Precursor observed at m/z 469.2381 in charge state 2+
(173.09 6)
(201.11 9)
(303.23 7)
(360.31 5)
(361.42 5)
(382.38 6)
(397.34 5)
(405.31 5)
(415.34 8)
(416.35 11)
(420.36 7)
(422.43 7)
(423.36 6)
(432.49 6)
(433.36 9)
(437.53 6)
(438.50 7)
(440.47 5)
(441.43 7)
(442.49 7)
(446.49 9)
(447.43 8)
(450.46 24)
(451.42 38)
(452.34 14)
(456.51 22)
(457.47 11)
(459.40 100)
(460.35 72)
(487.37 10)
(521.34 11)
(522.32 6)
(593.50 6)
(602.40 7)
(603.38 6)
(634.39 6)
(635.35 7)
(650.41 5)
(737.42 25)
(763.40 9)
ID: AESYALAGR
Confidence in the match: secure
Precursor mass error: -5.2 ppm
Explained intensity: 27%
Bonds covered: 6 of 8
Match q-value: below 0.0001
Residues whose order the peaks leave open: A1-E2, A7-G8
Annotation: 303.23 (y3) | 416.35 (y4) | 487.37 (y5) | 650.41 (y6) | 737.42 (y7) | 201.11 (b2) | 451.42 (b4) | 635.35 (b6) | 763.40 (b8) | 173.09 (a2) | 452.34 (b4 M+1)

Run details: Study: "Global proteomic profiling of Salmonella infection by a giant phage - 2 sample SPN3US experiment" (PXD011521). The proteins were cleaved with trypsin. The peptides were measured on LTQ Orbitrap Velos. MS2 resolution: low (0.5 m/z tolerance).